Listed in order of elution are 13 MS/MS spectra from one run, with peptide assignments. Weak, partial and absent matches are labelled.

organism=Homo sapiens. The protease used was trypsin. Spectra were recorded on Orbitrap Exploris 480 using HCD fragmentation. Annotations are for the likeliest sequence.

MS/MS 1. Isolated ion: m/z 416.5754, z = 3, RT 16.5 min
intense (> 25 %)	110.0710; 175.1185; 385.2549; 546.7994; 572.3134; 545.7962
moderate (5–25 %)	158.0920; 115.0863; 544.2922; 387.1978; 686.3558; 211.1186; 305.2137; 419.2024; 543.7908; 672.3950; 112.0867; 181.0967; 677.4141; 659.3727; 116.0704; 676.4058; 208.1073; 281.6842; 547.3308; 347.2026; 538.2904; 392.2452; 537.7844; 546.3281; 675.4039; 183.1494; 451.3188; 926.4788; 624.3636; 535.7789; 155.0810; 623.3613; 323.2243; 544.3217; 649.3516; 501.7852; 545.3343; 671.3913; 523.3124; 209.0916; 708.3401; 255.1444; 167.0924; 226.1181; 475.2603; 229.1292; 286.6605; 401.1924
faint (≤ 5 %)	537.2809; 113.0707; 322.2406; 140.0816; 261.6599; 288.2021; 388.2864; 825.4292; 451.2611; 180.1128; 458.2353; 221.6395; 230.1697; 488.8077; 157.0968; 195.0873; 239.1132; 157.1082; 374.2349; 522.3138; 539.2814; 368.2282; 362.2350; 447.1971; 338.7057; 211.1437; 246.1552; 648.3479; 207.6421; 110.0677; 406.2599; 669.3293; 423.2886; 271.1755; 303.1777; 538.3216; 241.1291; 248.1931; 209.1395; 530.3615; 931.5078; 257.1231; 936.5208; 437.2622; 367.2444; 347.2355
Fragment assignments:
- 175.1185: y1
- 572.3134: y5
- 158.0920: y1-NH3
- 686.3558: y6
- 305.2137: tag ion
- 112.0867: immonium R-NH3
- 659.3727: b3-NH3
- 676.4058: b3
- 281.6842: b2 2+
- 347.2026: y3
- 501.7852: b6 2+
- 545.3343: b2-NH3
- 475.2603: y4
- 229.1292: y2-NH3
- 286.6605: y5 2+
- 825.4292: y7-NH3
- 451.2611: b5 2+
- 458.2353: y4-NH3
- 157.1082: y1-H2O
- 338.7057: b3 2+
- 246.1552: y2
- 406.2599: b1
- 669.3293: y6-NH3
Top candidate: (+304.21)-TRNPQTAR - secure
Molecular formula: C45[13C]7H91N17[15N]2O16 | Cleavages seen: 7 of 7 | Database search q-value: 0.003 | Protein match: Pyruvate kinase PKM (PKM, P14618) | Position in protein: 454-461 | Residues the ladder does not order: none

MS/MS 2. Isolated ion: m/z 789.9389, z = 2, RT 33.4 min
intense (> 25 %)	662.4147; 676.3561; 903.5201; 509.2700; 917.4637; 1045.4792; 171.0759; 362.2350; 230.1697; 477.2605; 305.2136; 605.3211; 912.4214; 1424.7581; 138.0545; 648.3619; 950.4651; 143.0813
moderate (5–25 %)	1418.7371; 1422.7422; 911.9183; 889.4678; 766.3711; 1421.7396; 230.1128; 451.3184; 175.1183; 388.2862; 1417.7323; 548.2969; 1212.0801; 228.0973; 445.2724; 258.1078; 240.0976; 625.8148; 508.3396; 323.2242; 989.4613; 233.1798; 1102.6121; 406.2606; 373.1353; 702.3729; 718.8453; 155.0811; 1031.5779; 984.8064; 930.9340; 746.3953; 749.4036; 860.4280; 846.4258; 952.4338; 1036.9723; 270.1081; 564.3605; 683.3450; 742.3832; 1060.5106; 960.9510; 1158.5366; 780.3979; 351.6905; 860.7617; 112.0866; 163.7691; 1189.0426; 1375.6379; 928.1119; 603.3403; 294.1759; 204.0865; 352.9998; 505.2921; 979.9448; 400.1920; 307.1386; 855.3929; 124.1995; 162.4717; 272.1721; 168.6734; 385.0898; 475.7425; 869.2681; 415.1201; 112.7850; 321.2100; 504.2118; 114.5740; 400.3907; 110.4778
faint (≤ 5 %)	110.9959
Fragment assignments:
- 662.4147: y4
- 676.3561: b5
- 903.5201: y7
- 917.4637: b8
- 362.2350: b1
- 477.2605: b2
- 305.2136: tag ion
- 605.3211: b4
- 648.3619: a5
- 889.4678: a8
- 451.3184: y1
- 548.2969: b3
- 508.3396: y2
- 1102.6121: y10
- 1031.5779: y9
- 846.4258: b7
Top candidate: (+304.21)-GDAGAP(+15.99)GAPGGK(+304.21) - favoured

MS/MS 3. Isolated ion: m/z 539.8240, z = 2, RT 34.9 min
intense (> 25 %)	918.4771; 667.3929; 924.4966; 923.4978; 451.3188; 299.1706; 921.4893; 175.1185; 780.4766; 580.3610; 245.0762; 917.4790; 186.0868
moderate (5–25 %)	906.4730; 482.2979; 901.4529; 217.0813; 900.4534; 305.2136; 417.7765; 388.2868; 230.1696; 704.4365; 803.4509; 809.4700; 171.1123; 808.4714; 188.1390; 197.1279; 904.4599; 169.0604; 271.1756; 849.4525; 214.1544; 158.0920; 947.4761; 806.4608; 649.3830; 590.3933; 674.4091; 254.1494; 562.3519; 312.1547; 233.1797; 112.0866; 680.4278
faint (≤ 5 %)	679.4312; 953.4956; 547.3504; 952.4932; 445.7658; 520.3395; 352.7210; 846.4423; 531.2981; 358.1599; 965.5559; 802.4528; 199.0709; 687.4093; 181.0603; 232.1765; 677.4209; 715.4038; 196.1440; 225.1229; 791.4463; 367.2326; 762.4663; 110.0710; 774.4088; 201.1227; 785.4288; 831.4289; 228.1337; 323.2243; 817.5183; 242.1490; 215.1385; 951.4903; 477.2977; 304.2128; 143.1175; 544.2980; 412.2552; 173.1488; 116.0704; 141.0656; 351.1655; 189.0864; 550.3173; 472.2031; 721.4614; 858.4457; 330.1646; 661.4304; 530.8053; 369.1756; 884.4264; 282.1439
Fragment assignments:
- 667.3929: y3
- 451.3188: y1
- 299.1706: b3
- 780.4766: y4
- 580.3610: y2
- 305.2136: tag ion
- 171.1123: b2
- 271.1756: a3
- 649.3830: y3-H2O
- 562.3519: y2-H2O
- 312.1547: int(LSE-H2O)
- 445.7658: y5-H2O 2+
- 965.5559: y6
- 762.4663: y4-H2O
- 143.1175: a2
- 412.2552: b4
- 330.1646: int(LSE)
- 282.1439: b3-NH3
Top candidate: IGQLSEK(+304.21) - secure
Molecular formula: C41[13C]7H84N10[15N]2O15 | Cleavages seen: 6 of 6 | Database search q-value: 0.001 | Residues the ladder does not order: none

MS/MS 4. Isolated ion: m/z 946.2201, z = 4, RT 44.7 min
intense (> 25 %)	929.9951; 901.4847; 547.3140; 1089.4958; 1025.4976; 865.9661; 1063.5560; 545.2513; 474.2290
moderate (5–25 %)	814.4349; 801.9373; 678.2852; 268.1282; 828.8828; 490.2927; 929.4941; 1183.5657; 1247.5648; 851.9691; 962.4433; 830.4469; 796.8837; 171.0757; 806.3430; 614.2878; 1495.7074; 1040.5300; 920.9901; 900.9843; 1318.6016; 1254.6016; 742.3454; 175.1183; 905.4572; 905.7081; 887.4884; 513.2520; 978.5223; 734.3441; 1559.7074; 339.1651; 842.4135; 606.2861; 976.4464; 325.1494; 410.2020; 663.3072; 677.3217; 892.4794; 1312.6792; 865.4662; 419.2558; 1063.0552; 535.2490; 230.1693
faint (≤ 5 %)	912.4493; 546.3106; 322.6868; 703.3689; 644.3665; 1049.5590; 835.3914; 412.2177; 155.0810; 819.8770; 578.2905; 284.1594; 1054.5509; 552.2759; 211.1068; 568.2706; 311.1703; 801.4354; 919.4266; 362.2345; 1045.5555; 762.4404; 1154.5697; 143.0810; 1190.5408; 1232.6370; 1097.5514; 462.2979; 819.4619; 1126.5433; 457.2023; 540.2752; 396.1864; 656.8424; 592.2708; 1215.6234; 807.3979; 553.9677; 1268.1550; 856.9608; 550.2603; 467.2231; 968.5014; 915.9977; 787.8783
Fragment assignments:
- 929.9951: b16 2+
- 901.4847: b15 2+
- 547.3140: b4
- 1089.4958: y10
- 1025.4976: y10-CH4SO
- 865.9661: b14 2+
- 1063.5560: b19 2+
- 545.2513: y10 2+
- 474.2290: y4
- 814.4349: b7
- 801.9373: b12 2+
- 678.2852: y6
- 268.1282: int(GPP(+15.99))
- 828.8828: y17 2+
- 490.2927: b3
- 1183.5657: y12-CH4SO
- 1247.5648: y12
- 962.4433: y20 2+
- 830.4469: b13 2+
- 796.8837: y17-CH4SO 2+
- 171.0757: int(P(+15.99)G)
- 806.3430: y7
- 614.2878: y6-CH4SO
- 1495.7074: y16-CH4SO
- 920.9901: b16-H2O 2+
- 1318.6016: y13
- 1254.6016: y13-CH4SO
- 742.3454: y7-CH4SO
- 175.1183: y1
- 513.2520: y10-CH4SO 2+
- 978.5223: b17 2+
- 1559.7074: y16
- 339.1651: int(AGPP(+15.99))
- 976.4464: y9
- 325.1494: int(GPP(+15.99)G)
- 410.2020: int(PP(+15.99)GAA)
- 892.4794: b15-H2O 2+
- 419.2558: b2
- 535.2490: int(PP(+15.99)GPP(+15.99)G)
- 912.4493: y9-CH4SO
- 644.3665: b5
- 412.2177: int(P(+15.99)GLQ)
- 155.0810: int(GP)
- 819.8770: y17-H2O 2+
- 284.1594: int(P(+15.99)GL)
- 1054.5509: b19-H2O 2+
- 211.1068: int(PP(+15.99))
- 919.4266: y8
- 362.2345: b1
- 143.0810: int(AA)
- 1190.5408: y11
- 1232.6370: b23 2+
- 462.2979: a3
- 1126.5433: y11-CH4SO
- 457.2023: y4-NH3
- 1268.1550: b24 2+
- 856.9608: b14-H2O 2+
- 467.2231: int(PP(+15.99)GAAG)
Top candidate: (+304.21)-GGAGPP(+15.99)GP(+15.99)EGGK(+304.21)GAAGPP(+15.99)GPP(+15.99)GAAGTP(+15.99)GLQGM(+15.99)P(+15.99)GER - favoured

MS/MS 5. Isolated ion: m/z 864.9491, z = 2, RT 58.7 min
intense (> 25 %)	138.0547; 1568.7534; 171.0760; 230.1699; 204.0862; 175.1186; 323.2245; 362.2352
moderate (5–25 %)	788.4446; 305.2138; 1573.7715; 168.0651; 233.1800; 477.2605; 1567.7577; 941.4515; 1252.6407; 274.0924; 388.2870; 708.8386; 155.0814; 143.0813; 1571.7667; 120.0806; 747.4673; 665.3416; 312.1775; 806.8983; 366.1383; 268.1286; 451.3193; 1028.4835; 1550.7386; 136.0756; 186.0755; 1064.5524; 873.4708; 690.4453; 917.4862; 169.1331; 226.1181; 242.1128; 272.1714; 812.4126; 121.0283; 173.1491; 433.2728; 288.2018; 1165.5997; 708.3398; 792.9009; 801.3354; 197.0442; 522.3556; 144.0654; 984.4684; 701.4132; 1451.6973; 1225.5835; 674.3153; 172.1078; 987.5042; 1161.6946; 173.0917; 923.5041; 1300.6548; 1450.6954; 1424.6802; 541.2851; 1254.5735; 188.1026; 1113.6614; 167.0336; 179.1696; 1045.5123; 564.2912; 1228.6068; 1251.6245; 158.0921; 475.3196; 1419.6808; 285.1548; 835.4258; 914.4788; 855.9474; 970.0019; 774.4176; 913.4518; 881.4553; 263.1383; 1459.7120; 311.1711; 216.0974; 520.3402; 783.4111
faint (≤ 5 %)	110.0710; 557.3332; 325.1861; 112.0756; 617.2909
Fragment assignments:
- 362.2352: b1
- 788.4446: y4
- 305.2138: tag ion
- 477.2605: b2
- 941.4515: b6
- 1252.6407: y8
- 120.0806: immonium F
- 665.3416: b4
- 1028.4835: b7
- 136.0756: immonium Y
- 1064.5524: y6
- 917.4862: y5
- 812.4126: b5
- 1165.5997: y7
- 701.4132: y3
- 564.2912: b3
- 855.9474: precursor-H2O 2+
- 774.4176: b9 2+
- 913.4518: a6
Top candidate: (+304.21)-GDSTFESK(+304.21)SY - secure
Molecular formula: C64[13C]14H119N13[15N]4O26 | Cleavages seen: 8 of 9 | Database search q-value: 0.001 | Protein match: Fibrinogen alpha chain (FGA, P02671) | Position in protein: 592-601 | Residues the ladder does not order: K8-S9

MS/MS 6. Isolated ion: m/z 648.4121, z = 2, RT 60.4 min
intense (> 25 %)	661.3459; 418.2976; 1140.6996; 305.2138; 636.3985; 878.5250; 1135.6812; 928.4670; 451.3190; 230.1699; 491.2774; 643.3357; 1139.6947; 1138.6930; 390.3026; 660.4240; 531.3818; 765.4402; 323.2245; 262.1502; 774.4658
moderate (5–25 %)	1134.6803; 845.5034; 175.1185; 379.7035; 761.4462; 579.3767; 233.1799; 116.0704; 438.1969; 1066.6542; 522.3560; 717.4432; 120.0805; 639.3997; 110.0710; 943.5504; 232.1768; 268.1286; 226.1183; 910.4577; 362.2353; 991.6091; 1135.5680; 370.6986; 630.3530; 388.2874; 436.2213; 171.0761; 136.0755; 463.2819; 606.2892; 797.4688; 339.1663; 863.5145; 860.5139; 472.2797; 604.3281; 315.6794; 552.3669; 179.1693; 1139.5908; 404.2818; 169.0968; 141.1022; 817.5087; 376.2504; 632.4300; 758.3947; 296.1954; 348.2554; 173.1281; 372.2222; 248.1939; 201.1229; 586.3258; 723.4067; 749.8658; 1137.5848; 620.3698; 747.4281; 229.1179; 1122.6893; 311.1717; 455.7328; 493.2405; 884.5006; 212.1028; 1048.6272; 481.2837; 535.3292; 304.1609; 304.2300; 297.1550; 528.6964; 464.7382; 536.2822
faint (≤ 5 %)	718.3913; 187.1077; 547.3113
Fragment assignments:
- 418.2976: b1
- 305.2138: tag ion
- 636.3985: y4
- 878.5250: y6
- 451.3190: y1
- 390.3026: a1
- 660.4240: b3
- 531.3818: b2
- 765.4402: y5
- 774.4658: b5
- 845.5034: b6
- 579.3767: y3
- 522.3560: y2
- 717.4432: b4
- 639.3997: precursor-H2O 2+
- 817.5087: a6
- 632.4300: a3
Top candidate: (+304.21)-ILQ(+0.98)GGAK(+304.21) - secure
Molecular formula: C46[13C]14H104N10[15N]4O16 | Cleavages seen: 6 of 6 | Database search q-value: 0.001 | Protein match: Stomatin (STOM, P27105) | Position in protein: 71-77 | Residues the ladder does not order: none

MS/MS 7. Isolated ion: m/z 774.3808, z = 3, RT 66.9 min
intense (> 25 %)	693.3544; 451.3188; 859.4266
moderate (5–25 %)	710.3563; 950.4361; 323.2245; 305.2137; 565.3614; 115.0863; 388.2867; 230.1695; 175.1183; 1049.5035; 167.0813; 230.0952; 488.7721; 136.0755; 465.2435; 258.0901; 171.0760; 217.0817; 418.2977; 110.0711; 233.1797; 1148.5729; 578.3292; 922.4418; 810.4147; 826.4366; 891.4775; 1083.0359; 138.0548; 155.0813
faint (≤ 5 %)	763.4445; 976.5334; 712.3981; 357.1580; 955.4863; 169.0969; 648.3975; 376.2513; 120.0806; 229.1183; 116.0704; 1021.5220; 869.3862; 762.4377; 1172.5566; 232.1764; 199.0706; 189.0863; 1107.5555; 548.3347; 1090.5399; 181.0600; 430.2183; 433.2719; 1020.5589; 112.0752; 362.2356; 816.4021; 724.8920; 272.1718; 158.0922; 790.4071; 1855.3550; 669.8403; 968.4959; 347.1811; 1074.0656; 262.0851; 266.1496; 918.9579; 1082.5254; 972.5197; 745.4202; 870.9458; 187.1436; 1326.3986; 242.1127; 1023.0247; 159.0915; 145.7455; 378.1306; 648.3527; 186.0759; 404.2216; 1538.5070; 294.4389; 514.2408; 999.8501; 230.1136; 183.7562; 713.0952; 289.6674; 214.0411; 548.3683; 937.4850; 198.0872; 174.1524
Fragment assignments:
- 693.3544: b3
- 451.3188: y1
- 950.4361: b5
- 305.2137: tag ion
- 565.3614: y2
- 1049.5035: b6
- 465.2435: b1
- 1148.5729: b7
- 578.3292: b2
- 922.4418: a5
- 826.4366: y4
- 891.4775: y5-CH4SO
- 763.4445: y4-CH4SO isotope
- 712.3981: y3
- 357.1580: int(PC(+57.02)V)
- 955.4863: y5
- 648.3975: y3-CH4SO
- 762.4377: y4-CH4SO
- 1107.5555: y7-CH4SO
- 548.3347: y2-NH3
- 790.4071: b4
Top candidate: (+304.21)-C(+57.02)LDPC(+57.02)VVSEENM(+15.99)NK(+304.21) via the M+2 peak - secure
Molecular formula: C83[13C]14H161N21[15N]4O33S3 | Cleavages seen: 12 of 13 | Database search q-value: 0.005 | Protein match: Complement factor H-related protein 5 (CFHR5, Q9BXR6) | Position in protein: 503-516 | Residues the ladder does not order: S8-E9

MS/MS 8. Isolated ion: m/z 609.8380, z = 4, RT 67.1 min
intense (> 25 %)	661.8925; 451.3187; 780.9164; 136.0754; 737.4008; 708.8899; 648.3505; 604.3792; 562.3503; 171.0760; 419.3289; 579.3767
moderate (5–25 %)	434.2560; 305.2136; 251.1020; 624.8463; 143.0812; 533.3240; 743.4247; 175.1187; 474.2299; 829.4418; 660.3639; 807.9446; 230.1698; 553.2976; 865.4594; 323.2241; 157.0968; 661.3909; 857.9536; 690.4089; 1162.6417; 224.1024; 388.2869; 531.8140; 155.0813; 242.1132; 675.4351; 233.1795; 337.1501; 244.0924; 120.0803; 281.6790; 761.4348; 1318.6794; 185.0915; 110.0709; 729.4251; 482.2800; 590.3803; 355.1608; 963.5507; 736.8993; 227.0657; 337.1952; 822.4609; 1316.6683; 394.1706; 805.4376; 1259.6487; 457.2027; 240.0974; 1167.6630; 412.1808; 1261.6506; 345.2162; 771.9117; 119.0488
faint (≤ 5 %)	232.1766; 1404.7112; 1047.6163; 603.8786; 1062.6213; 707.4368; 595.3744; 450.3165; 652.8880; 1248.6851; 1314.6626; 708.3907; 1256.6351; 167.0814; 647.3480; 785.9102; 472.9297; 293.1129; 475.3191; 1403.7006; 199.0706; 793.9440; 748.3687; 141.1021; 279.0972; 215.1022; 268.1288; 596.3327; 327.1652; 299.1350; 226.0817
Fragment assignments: -
Top candidate: none found

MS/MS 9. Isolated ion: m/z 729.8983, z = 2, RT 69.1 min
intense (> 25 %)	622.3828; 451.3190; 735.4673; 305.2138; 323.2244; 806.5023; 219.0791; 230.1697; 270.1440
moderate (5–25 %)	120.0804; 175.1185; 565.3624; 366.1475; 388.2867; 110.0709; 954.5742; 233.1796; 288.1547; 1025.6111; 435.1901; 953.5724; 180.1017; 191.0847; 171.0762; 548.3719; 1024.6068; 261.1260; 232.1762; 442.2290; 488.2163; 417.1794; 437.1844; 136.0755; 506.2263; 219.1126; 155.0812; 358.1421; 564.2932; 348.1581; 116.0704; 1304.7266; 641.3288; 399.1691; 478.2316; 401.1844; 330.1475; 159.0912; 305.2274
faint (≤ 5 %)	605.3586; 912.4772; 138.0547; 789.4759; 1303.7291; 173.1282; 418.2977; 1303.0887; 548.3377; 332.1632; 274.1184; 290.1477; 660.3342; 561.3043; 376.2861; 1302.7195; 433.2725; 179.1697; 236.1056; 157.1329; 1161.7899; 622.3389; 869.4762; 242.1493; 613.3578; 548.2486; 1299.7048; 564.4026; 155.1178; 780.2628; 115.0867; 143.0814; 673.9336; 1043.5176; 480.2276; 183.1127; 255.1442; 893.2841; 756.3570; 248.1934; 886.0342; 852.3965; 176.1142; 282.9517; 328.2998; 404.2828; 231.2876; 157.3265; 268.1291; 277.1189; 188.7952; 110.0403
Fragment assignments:
- 622.3828: y3
- 451.3190: y1
- 735.4673: y4
- 305.2138: tag ion
- 806.5023: y5
- 270.1440: b3-H2O
- 120.0804: immonium F
- 565.3624: y2
- 366.1475: int(M(+15.99)AF)
- 288.1547: b3
- 1025.6111: y7 isotope
- 435.1901: b4
- 953.5724: y6
- 1024.6068: y7
- 442.2290: b5-CH4SO
- 488.2163: b5-H2O
- 417.1794: b4-H2O
- 437.1844: int(M(+15.99)AFA)
- 506.2263: b5
- 348.1581: int(SIM(+15.99))
- 478.2316: a5
- 330.1475: int(SIM(+15.99)-H2O)
- 605.3586: y3-NH3
- 789.4759: y5-NH3
- 548.3377: y2-NH3
- 332.1632: int(IM(+15.99)A)
- 290.1477: int(AFA)
- 660.3342: b7-CH4SO
- 242.1493: int(AIG)
Top candidate: SSIM(+15.99)AFAIGNK(+304.21) - secure
Molecular formula: C58[13C]7H108N14[15N]2O19S | Cleavages seen: 8 of 10 | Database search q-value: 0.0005 | Protein match: Collagen alpha-3(VI) chain (COL6A3, P12111) | Position in protein: 575-585 | Residues the ladder does not order: S1-I3

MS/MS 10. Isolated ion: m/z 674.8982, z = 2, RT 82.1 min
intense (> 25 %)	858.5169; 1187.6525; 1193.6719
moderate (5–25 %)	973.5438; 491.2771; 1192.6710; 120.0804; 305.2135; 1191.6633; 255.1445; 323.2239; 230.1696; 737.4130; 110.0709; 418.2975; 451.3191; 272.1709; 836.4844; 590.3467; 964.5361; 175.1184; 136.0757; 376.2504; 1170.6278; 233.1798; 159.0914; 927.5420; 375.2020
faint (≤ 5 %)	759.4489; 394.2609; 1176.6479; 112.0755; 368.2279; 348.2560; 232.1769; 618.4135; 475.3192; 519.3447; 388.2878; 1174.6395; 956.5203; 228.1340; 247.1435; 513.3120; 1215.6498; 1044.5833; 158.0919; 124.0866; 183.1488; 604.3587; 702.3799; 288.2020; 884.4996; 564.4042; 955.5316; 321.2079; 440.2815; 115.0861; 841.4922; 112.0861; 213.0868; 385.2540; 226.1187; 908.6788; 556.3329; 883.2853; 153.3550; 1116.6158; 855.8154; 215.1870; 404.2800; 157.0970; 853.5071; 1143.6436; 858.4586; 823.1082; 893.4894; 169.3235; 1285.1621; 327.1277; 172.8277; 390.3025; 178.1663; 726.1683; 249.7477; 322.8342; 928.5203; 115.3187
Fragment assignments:
- 858.5169: y7
- 973.5438: y8
- 491.2771: b2
- 120.0804: immonium F
- 305.2135: tag ion
- 255.1445: y2-NH3
- 737.4130: b4
- 272.1709: y2
- 836.4844: b5
- 590.3467: b3
- 964.5361: b6
- 175.1184: y1
- 376.2504: b1
- 375.2020: int(FVQ)
- 759.4489: y6
- 368.2279: y3-NH3
- 348.2560: a1
- 956.5203: y8-NH3
- 228.1340: int(VQ)
- 247.1435: int(VF)
- 513.3120: y4
- 158.0919: y1-NH3
- 841.4922: y7-NH3
- 112.0861: immonium R-NH3
- 385.2540: y3
Top candidate: (+304.21)-AN(+0.98)VFVQLPR - secure
Molecular formula: C56[13C]7H102N14[15N]2O16 | Cleavages seen: 8 of 8 | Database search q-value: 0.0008 | Protein match: Insulin-like growth factor-binding protein complex acid labile subunit (IGFALS, P35858) | Position in protein: 235-243 | Residues the ladder does not order: none

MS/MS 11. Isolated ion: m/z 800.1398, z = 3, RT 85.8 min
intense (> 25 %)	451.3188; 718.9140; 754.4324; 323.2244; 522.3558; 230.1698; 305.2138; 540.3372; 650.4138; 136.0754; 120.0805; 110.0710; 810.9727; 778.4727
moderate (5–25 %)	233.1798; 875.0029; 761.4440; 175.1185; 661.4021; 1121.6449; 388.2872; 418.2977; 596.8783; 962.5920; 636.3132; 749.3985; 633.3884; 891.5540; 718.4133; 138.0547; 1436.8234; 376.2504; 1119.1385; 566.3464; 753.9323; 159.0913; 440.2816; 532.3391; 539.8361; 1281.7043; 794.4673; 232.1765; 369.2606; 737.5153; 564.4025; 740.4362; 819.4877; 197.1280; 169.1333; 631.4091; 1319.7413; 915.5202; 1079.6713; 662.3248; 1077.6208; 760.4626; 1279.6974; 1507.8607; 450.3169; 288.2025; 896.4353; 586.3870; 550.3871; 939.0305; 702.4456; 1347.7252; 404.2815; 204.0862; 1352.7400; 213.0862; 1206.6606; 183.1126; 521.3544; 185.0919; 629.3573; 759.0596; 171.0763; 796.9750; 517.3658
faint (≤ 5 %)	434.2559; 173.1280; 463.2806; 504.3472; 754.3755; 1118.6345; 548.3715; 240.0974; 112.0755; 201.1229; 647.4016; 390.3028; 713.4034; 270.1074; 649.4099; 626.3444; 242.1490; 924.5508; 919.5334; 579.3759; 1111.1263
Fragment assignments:
- 451.3188: y1
- 718.9140: b7 2+
- 754.4324: b8 2+
- 522.3558: y2
- 305.2138: tag ion
- 540.3372: b4 2+
- 650.4138: y3
- 810.9727: b9 2+
- 778.4727: y4
- 875.0029: b10 2+
- 761.4440: y4-NH3
- 661.4021: b6 2+
- 596.8783: b5 2+
- 962.5920: y6
- 633.3884: y3-NH3
- 891.5540: y5
- 1436.8234: b7
- 794.4673: precursor-NH3 3+
- 369.2606: b1 2+
- 737.5153: b1
- 1319.7413: y9
- 1079.6713: b4
- 1077.6208: y7
- 760.4626: y4-H2O
- 1507.8607: b8
- 939.0305: b11 2+
- 1206.6606: y8
- 504.3472: y2-H2O
- 242.1490: int(LQ)
Top candidate: (+304.21)-K(+304.21)LNDLEDALQQAK(+304.21) - secure
Molecular formula: C87[13C]21H183N21[15N]6O32 | Cleavages seen: 10 of 12 | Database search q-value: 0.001 | Protein match: Keratin, type II cytoskeletal 1 (KRT1, P04264) | Position in protein: 443-455 | Residues the ladder does not order: L2-D4

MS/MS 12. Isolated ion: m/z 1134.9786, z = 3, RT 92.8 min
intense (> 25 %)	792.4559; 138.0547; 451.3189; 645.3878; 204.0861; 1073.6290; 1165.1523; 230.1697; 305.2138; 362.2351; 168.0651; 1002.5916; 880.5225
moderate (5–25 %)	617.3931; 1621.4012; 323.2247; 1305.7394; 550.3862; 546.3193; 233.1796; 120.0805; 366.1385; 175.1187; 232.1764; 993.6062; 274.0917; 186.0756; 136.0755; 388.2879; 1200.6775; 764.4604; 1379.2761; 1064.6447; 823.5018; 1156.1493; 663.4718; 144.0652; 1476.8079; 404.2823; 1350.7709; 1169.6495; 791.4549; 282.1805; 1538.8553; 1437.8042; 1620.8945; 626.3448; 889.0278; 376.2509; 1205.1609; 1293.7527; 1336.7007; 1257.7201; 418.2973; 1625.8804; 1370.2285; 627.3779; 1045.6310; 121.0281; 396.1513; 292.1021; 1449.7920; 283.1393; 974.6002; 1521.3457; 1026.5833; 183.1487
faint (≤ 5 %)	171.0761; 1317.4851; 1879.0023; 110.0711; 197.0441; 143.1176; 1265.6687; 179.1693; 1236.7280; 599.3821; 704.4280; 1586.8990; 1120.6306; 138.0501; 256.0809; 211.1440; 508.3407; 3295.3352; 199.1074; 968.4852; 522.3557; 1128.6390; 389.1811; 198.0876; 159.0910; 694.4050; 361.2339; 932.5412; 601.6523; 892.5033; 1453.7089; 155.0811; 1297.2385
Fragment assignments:
- 792.4559: b5
- 451.3189: y1
- 645.3878: b4
- 1073.6290: b8
- 1165.1523: y18 2+
- 305.2138: tag ion
- 362.2351: b1
- 1002.5916: b7
- 880.5225: y5
- 617.3931: a4
- 1305.7394: y21 2+
- 550.3862: y2
- 546.3193: b3
- 120.0805: immonium F
- 993.6062: y6
- 1200.6775: y19 2+
- 764.4604: a5
- 1379.2761: y22 2+
- 1064.6447: y7
- 823.5018: y4
- 1156.1493: y18-H2O 2+
- 663.4718: y3
- 1350.7709: y11
- 1169.6495: b19 2+
- 791.4549: int(PSSK(+304.21)S)
- 282.1805: int(PLA)
- 1538.8553: y13
- 1437.8042: y12
- 889.0278: b12 2+
- 1205.1609: b20 2+
- 1293.7527: y10
- 1257.7201: b10
- 1625.8804: y14
- 1370.2285: b23 2+
- 627.3779: b4-H2O
- 1045.6310: a8
- 974.6002: a7
- 1026.5833: b15 2+
- 183.1487: int(PL-CO)
- 1236.7280: y9
- 704.4280: int(PSSK(+304.21))
- 211.1440: int(PL)
- 1128.6390: precursor-H2O 3+
- 694.4050: int(SSK(+304.21)S)
- 932.5412: b13 2+
- 892.5033: int(PSSK(+304.21)ST)
- 1297.2385: y21-NH3 2+
Top candidate: (+304.21)-GPSVFPLAPSSK(+304.21)STSGGTAALGC(+57.02)LVK(+304.21) via the M+1 peak - secure
Molecular formula: C133[13C]21H256N32[15N]6O44S | Cleavages seen: 20 of 25 | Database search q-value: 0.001 | Residues the ladder does not order: P2-S3, P6-L7, P9-S10, S11-K12, T18-A19

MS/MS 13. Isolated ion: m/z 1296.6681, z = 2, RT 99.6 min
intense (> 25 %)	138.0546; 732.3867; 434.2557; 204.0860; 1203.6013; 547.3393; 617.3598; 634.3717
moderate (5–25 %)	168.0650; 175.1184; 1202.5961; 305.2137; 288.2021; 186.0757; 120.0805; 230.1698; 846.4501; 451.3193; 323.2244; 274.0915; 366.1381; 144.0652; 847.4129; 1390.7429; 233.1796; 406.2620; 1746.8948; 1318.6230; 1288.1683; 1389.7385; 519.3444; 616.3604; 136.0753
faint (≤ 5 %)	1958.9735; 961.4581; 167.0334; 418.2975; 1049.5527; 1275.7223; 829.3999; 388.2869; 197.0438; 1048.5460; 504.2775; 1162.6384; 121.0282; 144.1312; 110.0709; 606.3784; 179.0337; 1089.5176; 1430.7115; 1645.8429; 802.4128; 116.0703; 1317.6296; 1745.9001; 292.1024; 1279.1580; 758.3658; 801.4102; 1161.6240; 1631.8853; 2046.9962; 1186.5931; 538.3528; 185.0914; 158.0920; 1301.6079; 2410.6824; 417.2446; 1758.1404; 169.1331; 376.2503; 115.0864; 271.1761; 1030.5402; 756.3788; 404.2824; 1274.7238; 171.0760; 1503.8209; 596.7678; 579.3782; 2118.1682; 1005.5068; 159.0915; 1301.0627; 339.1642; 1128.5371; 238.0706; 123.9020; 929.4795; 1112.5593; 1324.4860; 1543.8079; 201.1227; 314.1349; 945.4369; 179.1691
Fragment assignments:
- 732.3867: y6
- 434.2557: b1
- 1203.6013: y10 isotope
- 547.3393: b2
- 617.3598: y5
- 634.3717: b3
- 175.1184: y1
- 1202.5961: y10
- 305.2137: tag ion
- 288.2021: y2
- 846.4501: b5
- 847.4129: y7
- 1390.7429: b10 isotope
- 406.2620: a1
- 1746.8948: y15 isotope
- 1318.6230: y11 isotope
- 1389.7385: b10
- 519.3444: a2
- 616.3604: b3-H2O
- 961.4581: y8
- 1049.5527: b7 isotope
- 1275.7223: b9 isotope
- 829.3999: y7-H2O
- 1048.5460: b7
- 504.2775: y4
- 606.3784: a3
- 1089.5176: y9
- 1430.7115: y12
- 1317.6296: y11
- 1745.9001: y15
- 1161.6240: b8
- 185.0914: int(SP)
- 158.0920: y1-NH3
- 417.2446: y3
- 271.1761: y2-NH3
- 1030.5402: b7-H2O
- 1274.7238: b9
- 929.4795: b6-H2O
- 201.1227: int(IS)
- 314.1349: int(PDT)
Top candidate: (+304.21)-EISPDTTLLDLQNN(+0.98)DISELR via the M+1 peak - probable
Molecular formula: C104[13C]7H184N26[15N]2O42 | Cleavages seen: 17 of 19 | Protein match: Biglycan (BGN, P21810) | Position in protein: 87-106 | Residues the ladder does not order: P4-D5